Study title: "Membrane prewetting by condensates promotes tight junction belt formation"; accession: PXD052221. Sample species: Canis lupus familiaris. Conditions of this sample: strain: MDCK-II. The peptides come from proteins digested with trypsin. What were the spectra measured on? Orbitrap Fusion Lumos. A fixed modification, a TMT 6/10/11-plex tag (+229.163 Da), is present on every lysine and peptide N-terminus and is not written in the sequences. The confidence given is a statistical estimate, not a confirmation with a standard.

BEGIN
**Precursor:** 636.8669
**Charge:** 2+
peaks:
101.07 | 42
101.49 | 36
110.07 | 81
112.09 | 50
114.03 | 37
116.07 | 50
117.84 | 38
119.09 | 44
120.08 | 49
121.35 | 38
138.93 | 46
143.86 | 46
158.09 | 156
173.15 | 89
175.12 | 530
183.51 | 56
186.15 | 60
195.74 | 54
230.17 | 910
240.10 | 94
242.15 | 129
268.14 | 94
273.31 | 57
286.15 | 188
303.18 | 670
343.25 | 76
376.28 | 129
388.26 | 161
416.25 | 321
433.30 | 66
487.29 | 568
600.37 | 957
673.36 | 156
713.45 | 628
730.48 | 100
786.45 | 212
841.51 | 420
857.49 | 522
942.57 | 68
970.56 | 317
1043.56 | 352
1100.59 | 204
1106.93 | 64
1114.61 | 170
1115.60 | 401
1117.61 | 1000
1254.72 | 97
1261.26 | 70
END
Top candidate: WALLQEQR
Est. probability: 99%
Could also be: -
Mods: only the fixed ones
Calculated monoisotopic mass: 1271.7189 Da
Mass error: +0.3 ppm
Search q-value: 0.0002
From protein: Keratin, type II cytoskeletal 7 (KRT86, A0A8I3PV96)
Residues: 123-130
Organism: Canis lupus
Stretches of unproven order: none
Matched peaks: y1 (175.12), y2 (303.18), y5 (673.36), y6 (786.45), y7 (857.49), b1 (416.25), b2 (487.29), b3 (600.37), b4 (713.45), b5 (841.51), b6 (970.56), y1-NH3 (158.09), y2-NH3 (286.15), a1 (388.26), a6 (942.57), internal LQ (242.15), imm Q (101.07), imm R-NH3 (112.09), tag ion (230.17)